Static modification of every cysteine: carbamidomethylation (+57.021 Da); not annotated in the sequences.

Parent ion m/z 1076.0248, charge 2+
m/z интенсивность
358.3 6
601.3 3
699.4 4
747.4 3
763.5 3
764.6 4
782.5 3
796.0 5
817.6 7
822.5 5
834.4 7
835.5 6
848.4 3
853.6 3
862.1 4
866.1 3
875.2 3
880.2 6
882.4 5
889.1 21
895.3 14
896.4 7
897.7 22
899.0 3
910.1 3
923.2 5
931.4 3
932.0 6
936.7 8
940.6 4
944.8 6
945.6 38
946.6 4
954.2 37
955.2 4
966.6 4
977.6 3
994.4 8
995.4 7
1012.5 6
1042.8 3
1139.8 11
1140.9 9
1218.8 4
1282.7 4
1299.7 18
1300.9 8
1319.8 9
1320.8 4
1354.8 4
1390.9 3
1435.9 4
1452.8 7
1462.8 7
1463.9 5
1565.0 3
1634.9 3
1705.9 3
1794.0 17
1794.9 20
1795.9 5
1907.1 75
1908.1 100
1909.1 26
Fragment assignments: y3 358.3, y6 699.4, y15^2 853.6, b16^2 897.7, b17^2 954.2, b9 1012.5, y9 1042.8, y10 1139.8, y10 isotope 1140.9, y11-17 1282.7, y11 1299.7, b13-17 1435.9, b13 1452.8, y12 1462.8, y12 isotope 1463.9, y14 1634.9, y15 1705.9, b16 1794.0, b16 isotope 1794.9, b17 1907.1, b17 isotope 1908.1
Assignment: ANLFAATYCPDEVKNVLPE
Conf.: near certain, 99%
PTMs: only the fixed ones | Formula: C96H147N23O31S | Theoretical neutral mass: 2150.0354 Da | Mass error: -0.2 ppm | Matched intensity: 56% | Bond coverage: 9 of 18 | Species: Schizosaccharomyces pombe | Neutral mass: 2150.035 Da | Order taken from the database: A1-F4, A6-T7, D11-V13, K14-V16, P18-E19

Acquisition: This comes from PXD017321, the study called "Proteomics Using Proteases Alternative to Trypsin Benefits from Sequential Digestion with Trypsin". The sample analysed here came from Schizosaccharomyces pombe OY26. Recorded for this sample: strain: oy26; material: whole cell lysate; extract: in-gel digest with GluC. The sample was digested using Glu-C. Data were collected with CID fragmentation on LTQ Orbitrap Elite. Fragment tolerance: 0.5 m/z.